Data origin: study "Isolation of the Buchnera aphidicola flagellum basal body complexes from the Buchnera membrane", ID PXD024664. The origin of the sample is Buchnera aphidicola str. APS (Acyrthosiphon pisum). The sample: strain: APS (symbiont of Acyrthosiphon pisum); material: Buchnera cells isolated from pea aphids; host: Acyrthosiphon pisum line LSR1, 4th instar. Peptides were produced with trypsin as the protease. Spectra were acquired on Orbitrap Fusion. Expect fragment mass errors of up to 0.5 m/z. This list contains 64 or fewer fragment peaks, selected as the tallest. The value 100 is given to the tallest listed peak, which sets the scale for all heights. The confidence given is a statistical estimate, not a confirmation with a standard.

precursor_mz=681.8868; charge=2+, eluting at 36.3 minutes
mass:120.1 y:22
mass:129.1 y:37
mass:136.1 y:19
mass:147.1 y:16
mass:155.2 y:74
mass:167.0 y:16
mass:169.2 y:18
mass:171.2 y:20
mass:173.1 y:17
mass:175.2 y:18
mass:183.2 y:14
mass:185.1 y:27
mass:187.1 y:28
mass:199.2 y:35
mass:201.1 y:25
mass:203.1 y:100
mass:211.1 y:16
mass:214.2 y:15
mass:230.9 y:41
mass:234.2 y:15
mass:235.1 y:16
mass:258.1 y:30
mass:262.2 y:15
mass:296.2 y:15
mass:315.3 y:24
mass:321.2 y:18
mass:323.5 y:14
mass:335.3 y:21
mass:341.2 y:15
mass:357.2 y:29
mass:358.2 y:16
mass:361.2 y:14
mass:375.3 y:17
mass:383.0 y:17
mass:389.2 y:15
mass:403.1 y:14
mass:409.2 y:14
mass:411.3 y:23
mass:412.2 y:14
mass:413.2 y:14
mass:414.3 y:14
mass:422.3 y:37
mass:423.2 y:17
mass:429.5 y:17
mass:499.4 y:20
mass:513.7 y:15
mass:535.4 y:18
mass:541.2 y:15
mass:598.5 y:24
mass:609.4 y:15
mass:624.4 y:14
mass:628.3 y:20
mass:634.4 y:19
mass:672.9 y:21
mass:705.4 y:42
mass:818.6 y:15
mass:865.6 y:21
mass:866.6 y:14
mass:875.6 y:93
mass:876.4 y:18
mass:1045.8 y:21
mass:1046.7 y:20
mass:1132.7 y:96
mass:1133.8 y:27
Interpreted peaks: 147.1: y1 +K | 234.2: y2 +S | 335.3: y3 +T | 422.3: y4 +S | 535.4: y5 +I | 634.4: y6 +V | 705.4: y7 +A | 818.6: y8 +I | 875.6: y9 +G | 1132.7: y12 +SGL | 375.3: b4 | 129.1: y1-H2O | 357.2: b4-H2O | 203.1: a2 | 672.9: p-H2O^2 | 876.4: y9 isotope | 1133.8: y12 isotope
Candidates:
1. VMSGLGIAVISTSK (almost certain, 99%)
Mods: none | Calculated monoisotopic mass: 1361.7588 Da | Explained intensity: 40% | Source protein: Small ribosomal subunit protein uS8 (rpsH, P57577) | Residues: 95-108 | Order not fixed by the main ion series: V1-M2, S3-G4